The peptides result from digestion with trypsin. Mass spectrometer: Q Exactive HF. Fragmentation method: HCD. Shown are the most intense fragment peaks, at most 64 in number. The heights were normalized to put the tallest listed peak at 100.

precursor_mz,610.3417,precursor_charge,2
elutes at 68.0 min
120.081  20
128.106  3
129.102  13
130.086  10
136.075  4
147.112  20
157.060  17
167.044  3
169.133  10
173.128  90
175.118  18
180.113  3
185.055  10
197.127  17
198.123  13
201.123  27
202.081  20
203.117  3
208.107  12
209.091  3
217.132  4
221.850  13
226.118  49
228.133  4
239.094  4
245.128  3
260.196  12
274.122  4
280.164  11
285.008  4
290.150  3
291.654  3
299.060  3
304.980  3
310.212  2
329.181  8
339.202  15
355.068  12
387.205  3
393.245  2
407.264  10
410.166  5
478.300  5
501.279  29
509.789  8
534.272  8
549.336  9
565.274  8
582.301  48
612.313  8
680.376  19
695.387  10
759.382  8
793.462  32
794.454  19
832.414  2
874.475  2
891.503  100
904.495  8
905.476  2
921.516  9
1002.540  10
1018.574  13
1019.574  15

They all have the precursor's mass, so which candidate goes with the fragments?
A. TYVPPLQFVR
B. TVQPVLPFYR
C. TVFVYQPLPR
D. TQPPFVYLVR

B, peptide TVQPVLPFYR. In terms of matched b and y ions, the counts are 1 for A, 8 for B, 3 for C and 1 for D.

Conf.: confident, 99%
Matched peaks:
120.08  imm F
136.08  imm Y
169.13  int. PV-CO
173.13  a2
175.12  y1
197.13  int. PV
198.12  int. QP-CO
201.12  b2
217.13  int. PF-CO
226.12  int. QP
228.13  int. VQ
245.13  int. PF
310.21  int. PVL
329.18  b3
565.27  y4-NH3
582.30  y4
695.39  y5
794.45  y6
874.48  y7-NH3
891.50  y7
1002.54  y8-NH3
1019.57  y8
Probably mixed in: SNPQLMAAFIK (2+, m/z 610.32): y1 147.11, b2 202.08, y2 260.20, y3 407.26, y4 478.30, y5 549.34, y6 680.38, y7 793.46, y8 921.52, y9 1018.57